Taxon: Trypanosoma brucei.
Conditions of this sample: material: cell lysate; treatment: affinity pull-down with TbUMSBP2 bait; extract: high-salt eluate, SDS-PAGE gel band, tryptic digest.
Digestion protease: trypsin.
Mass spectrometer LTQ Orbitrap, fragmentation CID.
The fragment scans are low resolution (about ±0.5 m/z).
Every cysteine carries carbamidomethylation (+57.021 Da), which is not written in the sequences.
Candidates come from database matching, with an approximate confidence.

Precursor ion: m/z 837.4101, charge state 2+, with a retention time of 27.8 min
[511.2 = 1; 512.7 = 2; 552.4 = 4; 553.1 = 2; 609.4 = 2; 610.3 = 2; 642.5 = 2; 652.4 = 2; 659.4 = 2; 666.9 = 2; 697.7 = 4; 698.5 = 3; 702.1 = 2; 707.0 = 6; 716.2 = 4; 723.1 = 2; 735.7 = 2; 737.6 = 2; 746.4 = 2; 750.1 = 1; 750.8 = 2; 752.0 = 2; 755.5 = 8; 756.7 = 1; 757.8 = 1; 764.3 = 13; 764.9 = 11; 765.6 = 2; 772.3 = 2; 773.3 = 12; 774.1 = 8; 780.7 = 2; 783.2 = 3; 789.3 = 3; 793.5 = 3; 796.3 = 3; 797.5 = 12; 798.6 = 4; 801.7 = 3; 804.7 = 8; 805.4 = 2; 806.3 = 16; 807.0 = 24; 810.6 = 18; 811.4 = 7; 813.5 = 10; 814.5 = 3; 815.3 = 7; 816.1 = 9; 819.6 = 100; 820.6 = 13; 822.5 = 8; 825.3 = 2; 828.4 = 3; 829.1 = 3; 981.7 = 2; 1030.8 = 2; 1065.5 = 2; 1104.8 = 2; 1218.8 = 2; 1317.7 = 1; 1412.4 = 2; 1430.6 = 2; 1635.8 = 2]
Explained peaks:
* 552.4 = y(9)++
* 764.3 = b(12)++
* 553.1 = b(4)-H2O+
* 755.5 = y(6)-H2O+ or b(12)-H2O++
* 773.3 = b(6)+ or y(6)+
* 828.4 = precursor-H2O++
Peptide candidates:
  MYM(ox)EAMKEVERLK [0.70]
  M(ox)YMEAMKEVERLK [0.20]
The peaks do not settle the modification site.
Source protein: SURF1-like protein (Tb11.02.2280, Q385U9); Protein positions: 303-315; Protein's organism: Trypanosoma brucei; Measured neutral mass: 1672.806 Da